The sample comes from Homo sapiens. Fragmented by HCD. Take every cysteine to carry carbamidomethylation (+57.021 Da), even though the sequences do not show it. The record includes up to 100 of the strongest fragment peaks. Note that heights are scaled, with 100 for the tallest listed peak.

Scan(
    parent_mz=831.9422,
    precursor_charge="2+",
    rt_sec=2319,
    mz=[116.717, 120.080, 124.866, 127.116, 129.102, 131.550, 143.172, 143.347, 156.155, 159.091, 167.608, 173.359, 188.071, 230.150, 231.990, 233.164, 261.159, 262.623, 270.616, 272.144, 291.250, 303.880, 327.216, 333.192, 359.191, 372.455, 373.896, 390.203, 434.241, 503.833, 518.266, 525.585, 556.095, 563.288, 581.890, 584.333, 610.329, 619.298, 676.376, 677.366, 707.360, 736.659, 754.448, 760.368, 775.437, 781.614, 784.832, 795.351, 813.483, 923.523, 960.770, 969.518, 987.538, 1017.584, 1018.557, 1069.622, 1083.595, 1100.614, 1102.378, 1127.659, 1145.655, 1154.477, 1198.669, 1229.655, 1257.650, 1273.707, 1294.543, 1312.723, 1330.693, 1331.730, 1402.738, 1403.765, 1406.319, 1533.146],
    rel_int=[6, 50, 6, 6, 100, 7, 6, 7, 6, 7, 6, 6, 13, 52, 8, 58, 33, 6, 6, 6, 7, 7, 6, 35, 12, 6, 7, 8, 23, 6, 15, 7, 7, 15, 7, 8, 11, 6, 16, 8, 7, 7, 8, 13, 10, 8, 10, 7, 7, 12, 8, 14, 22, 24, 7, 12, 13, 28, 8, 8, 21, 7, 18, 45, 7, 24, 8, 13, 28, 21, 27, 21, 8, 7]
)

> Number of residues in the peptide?
A total of 13 residues.

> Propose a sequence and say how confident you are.
FLEQQNKVLETKW [0.99]

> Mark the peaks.
120.080 → Imm-F
159.091 → Imm-W
230.150 → internal TK
233.164 → a2
261.159 → b2
333.192 → y2
359.191 → internal ETK
390.203 → b3
434.241 → y3
518.266 → b4
563.288 → y4
676.376 → y5
760.368 → b6
775.437 → y6
969.518 → b8-H2O
987.538 → b8
1017.584 → y8
1083.595 → b9-NH3
1100.614 → b9
1229.655 → b10
1273.707 → y10
1330.693 → b11
1402.738 → y11

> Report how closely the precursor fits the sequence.
Theory gives m/z 831.9461; the error is then -4.7 ppm.

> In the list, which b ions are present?
b2, b3, b4, b6, b8, b9, b10 and b11.